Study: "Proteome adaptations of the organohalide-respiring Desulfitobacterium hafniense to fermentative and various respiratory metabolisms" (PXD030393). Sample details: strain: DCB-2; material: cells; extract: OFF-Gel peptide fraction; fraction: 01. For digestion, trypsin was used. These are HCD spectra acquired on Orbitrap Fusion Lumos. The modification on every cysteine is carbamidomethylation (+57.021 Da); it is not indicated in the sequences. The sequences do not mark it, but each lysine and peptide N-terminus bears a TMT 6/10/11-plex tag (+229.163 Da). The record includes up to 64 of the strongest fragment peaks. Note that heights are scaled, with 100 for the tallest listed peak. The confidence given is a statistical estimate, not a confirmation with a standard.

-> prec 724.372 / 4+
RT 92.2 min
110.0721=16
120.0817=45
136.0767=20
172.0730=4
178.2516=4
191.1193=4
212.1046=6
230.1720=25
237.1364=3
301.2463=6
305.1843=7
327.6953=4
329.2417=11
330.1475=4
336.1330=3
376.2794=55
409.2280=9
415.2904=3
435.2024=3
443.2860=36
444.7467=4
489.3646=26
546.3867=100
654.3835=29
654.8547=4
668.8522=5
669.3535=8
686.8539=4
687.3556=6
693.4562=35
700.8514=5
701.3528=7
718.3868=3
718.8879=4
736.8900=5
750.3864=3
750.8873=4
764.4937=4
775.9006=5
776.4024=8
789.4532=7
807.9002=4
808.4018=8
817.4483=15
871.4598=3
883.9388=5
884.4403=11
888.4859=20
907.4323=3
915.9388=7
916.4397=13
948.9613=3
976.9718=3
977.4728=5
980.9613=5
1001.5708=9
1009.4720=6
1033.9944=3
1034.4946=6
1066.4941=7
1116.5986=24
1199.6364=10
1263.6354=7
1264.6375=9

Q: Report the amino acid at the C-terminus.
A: K = lysine.

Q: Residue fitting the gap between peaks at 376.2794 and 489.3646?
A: Between the peaks lies a gap of 113.0852, matching leucine or isoleucine (L/I), for which the residue mass is 113.0841.

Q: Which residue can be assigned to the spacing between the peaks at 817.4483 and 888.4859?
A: A residue mass of 71.0371, that of alanine (A), matches the observed gap of 71.0376.

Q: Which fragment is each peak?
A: 376.2794 (y1) | 489.3646 (y2) | 546.3867 (y3) | 693.4562 (y4) | 764.4937 (y5) | 329.2417 (b1) | 443.2860 (b2) | 654.3835 (b4) | 817.4483 (b5) | 888.4859 (b6) | 1001.5708 (b7) | 1116.5986 (b8) | 1263.6354 (b9) | 700.8514 (b10++) | 750.3864 (b11++) | 807.9002 (b12++) | 915.9388 (b14++) | 871.4598 (b6-NH3) | 1199.6364 (b9-CH4SO) | 907.4323 (b14-NH3++) | 301.2463 (a1) | 415.2904 (a2) | 789.4532 (a5) | 172.0730 (internal GN) | 212.1046 (internal NP) | 237.1364 (internal HV) | 110.0721 (imm. H) | 120.0817 (imm. F) | 136.0767 (imm. Y) | 230.1720 (whole tag) | 701.3528 (b10++ 13C) | 750.8873 (b11++ 13C) | 808.4018 (b12++ 13C) | 916.4397 (b14++ 13C) | 1264.6375 (b9 13C)

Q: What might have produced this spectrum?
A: VNPNYALDM(+15.99)HVDTDEGNAFGLK (confidence 99%)